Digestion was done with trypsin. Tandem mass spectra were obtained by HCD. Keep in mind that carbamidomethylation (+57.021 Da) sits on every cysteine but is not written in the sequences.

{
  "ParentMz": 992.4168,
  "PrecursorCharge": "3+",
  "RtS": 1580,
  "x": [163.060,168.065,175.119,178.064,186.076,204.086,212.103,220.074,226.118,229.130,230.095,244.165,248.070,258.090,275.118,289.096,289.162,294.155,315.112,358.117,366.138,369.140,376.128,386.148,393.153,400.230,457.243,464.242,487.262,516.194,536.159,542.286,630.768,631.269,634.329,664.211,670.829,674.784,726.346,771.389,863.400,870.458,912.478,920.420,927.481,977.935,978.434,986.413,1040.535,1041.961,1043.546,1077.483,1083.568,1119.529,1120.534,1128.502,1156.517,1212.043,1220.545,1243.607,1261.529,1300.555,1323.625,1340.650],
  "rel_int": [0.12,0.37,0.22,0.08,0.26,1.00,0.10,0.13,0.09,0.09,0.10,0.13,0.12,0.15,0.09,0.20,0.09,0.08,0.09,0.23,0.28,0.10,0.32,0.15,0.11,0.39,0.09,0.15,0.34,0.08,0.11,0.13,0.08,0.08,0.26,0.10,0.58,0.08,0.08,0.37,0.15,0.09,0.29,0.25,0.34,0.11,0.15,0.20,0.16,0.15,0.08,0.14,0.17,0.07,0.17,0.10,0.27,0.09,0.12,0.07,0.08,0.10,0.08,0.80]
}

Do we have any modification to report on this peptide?
No modifications to list.

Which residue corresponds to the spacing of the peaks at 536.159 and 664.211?
Observed 128.052, residue mass 128.059, matched to glutamine (Q).

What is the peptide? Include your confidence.
CSQCQGTAQDGGPCQPCGVGVHFSPGAR
Match confidence: 99%

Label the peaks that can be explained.
175.119 → y_1
400.230 → y_4
487.262 → y_5
634.329 → y_6
771.389 → y_7
870.458 → y_8
927.481 → y_9
464.242 → y_9^2
1083.568 → y_11
542.286 → y_11^2
1243.607 → y_12
1340.650 → y_13
670.829 → y_13^2
863.400 → y_16^2
920.420 → y_18^2
977.935 → y_19^2
1041.961 → y_20^2
1077.483 → y_21^2
1156.517 → y_23^2
1220.545 → y_24^2
1300.555 → y_25^2
248.070 → b_2
376.128 → b_3
536.159 → b_4
664.211 → b_5
229.130 → y_2-NH3
1323.625 → y_13-NH3
726.346 → y_14-NH3^2
1212.043 → y_24-NH3^2
358.117 → b_3-H2O
220.074 → a_2
986.413 → prec-H2O^3
212.103 → int GGP
226.118 → int QP
230.095 → int PC-CO
258.090 → int PC
289.096 → int QC
294.155 → int GVH
315.112 → int GPC
386.148 → int PCQ
978.434 → y_19^2 13C